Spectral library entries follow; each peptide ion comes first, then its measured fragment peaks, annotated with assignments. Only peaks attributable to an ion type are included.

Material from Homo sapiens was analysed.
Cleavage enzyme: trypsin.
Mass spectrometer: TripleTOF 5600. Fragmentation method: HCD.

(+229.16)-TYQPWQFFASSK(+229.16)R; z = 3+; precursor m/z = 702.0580
120.081=29.2 <immonium F>,
136.076=17.6 <immonium Y>,
158.093=6.2 <y1-NH3>,
159.092=6.8 <immonium W>,
175.119=26.5 <y1>,
230.171=100.0 <intact tag>,
301.208=3.2 <y3-H2O++>,
303.224=5.1 <a1>,
331.219=11.7 <b1>,
412.200=4.3 <internal-QPW>,
466.285=3.9 <a2>,
494.284=14.3 <b2>,
594.346=8.4 <a3>,
602.384=3.4 <y3-NH3>,
622.343=23.2 <b3>,
741.910=3.2 <y10++>,
777.474=4.6 <y5>,
905.465=5.7 <b5>,
924.532=4.3 <y6>,
1054.593=4.1 <y7-NH3>,
1071.617=6.7 <y7>,
1199.662=3.1 <y8>,
1482.793=4.6 <y10>
ID confidence: 90%

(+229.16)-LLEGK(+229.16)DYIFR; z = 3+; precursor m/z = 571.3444
112.087=3.4 <immonium R-NH3>,
120.081=45.2 <immonium F>,
136.076=28.9 <immonium Y>,
158.093=8.2 <y1-NH3>,
175.119=41.3 <y1>,
230.171=100.0 <intact tag>,
305.162=12.3 <y2-NH3>,
315.261=13.6 <a1>,
322.188=6.9 <y2>,
343.256=23.5 <b1>,
456.340=12.9 <b2>,
500.338=5.2 <b5++>,
530.314=5.4 <internal-GK(+229.16)D>,
557.849=59.7 <b6++>,
564.328=7.8 <y7++>,
585.383=8.6 <b3>,
598.337=38.3 <y4>,
639.380=20.1 <b7++>,
685.389=9.9 <y9++>,
695.922=5.7 <b8++>,
713.362=4.9 <y5>
ID confidence: 99%

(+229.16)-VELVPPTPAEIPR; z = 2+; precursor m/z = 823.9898
112.087=3.0 <immonium R-NH3>,
158.093=4.2 <y1-NH3>,
175.119=13.8 <y1>,
230.171=100.0 <intact tag>,
252.135=1.8 <internal-TPA-H2O>,
255.145=10.3 <y2-NH3>,
270.146=2.0 <internal-TPA>,
272.173=11.3 <y2>,
278.150=2.8 <internal-PPT-H2O>,
296.161=11.5 <internal-PPT>,
298.140=14.2 <internal-PAE>,
301.244=16.8 <a1>,
329.240=19.7 <b1>,
385.257=7.6 <y3>,
411.227=4.8 <internal-PAEI>,
430.288=13.3 <a2>,
458.282=64.6 <b2>,
464.250=5.7 <internal-PPTPA>,
496.238=2.3 <internal-PTPAE>,
543.372=13.9 <a3>,
571.367=36.0 <b3>,
593.295=19.8 <internal-PPTPAE>,
642.439=6.5 <a4>,
670.436=23.1 <b4>,
682.391=5.8 <y6>,
880.493=4.5 <y8>,
960.513=5.2 <y9-NH3>,
965.596=2.5 <b7>,
977.543=28.3 <y9>,
1076.609=4.1 <y10>,
1189.691=3.5 <y11>
ID confidence: 99%

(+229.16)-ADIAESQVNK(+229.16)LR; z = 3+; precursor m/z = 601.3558
158.092=4.3 <y1-NH3>,
175.119=34.3 <y1>,
230.170=100.0 <intact tag>,
273.212=8.8 <a1>,
288.203=5.8 <y2>,
300.155=3.7 <internal-DIA>,
301.208=9.0 <b1>,
371.741=4.6 <y4-NH3++>,
416.234=50.7 <b2>,
501.323=5.3 <a3>,
529.319=29.5 <b3>,
537.335=13.6 <y7++>,
571.372=3.7 <internal-VNK(+229.16)>,
595.354=3.1 <p-H2O+++>,
628.429=3.2 <y3-NH3>,
637.375=6.4 <y9++>,
693.917=15.2 <y10++>,
701.402=7.1 <a5>,
729.398=37.8 <b5>,
742.477=11.5 <y4-NH3>,
751.427=6.6 <y11++>,
757.932=4.7 <b10++>,
759.502=7.5 <y4>,
788.440=3.1 <a6>,
798.415=4.4 <b6-H2O>,
816.438=13.8 <b6>,
841.548=5.2 <y5-NH3>,
858.576=4.3 <y5>,
926.475=3.9 <b7-H2O>,
944.486=8.8 <b7>,
1056.636=4.9 <y7-NH3>,
1073.655=10.9 <y7>,
1202.696=8.2 <y8>,
1256.704=4.0 <y9-NH3>,
1273.732=11.3 <y9>
ID confidence: 99%

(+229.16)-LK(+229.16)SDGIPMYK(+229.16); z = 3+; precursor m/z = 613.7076
136.076=6.5 <immonium Y>,
230.171=100.0 <intact tag>,
315.261=6.2 <a1>,
343.255=8.5 <b1>,
350.760=1.7 <b2++>,
376.277=33.0 <y1>,
451.791=46.8 <b4++>,
480.302=28.2 <b5++>,
536.844=8.4 <b6++>,
539.341=30.5 <y2>,
560.325=2.4 <internal-K(+229.16)SD>,
585.366=10.8 <b7++>,
617.346=2.5 <internal-K(+229.16)SDG>,
670.381=18.6 <y3>,
700.510=2.8 <b2>,
749.424=2.5 <y4-H2O>,
767.434=42.5 <y4>,
902.570=12.4 <b4>,
937.533=5.3 <y6>,
959.591=16.2 <b5>,
1044.678=11.3 <a6>,
1072.671=5.2 <b6>
ID confidence: 99%